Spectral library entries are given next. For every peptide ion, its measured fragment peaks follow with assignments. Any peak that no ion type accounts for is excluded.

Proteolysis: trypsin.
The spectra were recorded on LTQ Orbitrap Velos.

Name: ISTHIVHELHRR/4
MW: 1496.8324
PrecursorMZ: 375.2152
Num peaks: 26
110.071 39 H immonium
161.092 9 ST-CO internal
173.128 6 a2
175.118 21 y1
189.087 6 ST internal
223.155 11 HI-CO internal
239.113 9 TH internal
251.150 6 HI internal
291.184 14 y4²⁺
308.134 6 STH-H2O internal
326.145 16 STH internal
350.216 3 HIV internal
355.705 5 y5²⁺
399.563 87 y9³⁺
415.722 10 y6-NH3²⁺
424.234 22 y6²⁺
433.246 18 y10³⁺
439.228 6 b4
462.256 35 y11³⁺
465.256 6 y7-NH3²⁺
473.768 58 y7²⁺
521.798 9 y8-NH3²⁺
530.310 100 y8²⁺
564.337 4 y4-NH3
590.325 5 y9-NH3²⁺
598.840 41 y9²⁺
Probability correct: 99%

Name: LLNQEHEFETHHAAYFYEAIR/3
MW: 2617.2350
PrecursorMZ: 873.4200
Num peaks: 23
110.071 100 H immonium
120.079 6 F immonium
136.075 12 Y immonium
175.118 28 y1
199.180 26 a2
207.111 12 AY-CO internal
209.103 18 HA internal
227.175 10 b2
235.107 7 AY internal
243.108 13 NQ internal
359.236 7 y3
543.214 7 EHEF internal
620.808 10 y10²⁺
651.348 9 y5
798.411 18 y6
961.479 18 y7
1010.976 10 y16²⁺
1011.474 21 b8
1032.512 50 y8
1103.550 59 y9
1140.521 7 b9
1240.607 27 y10
1378.627 10 b11
Probability correct: 99%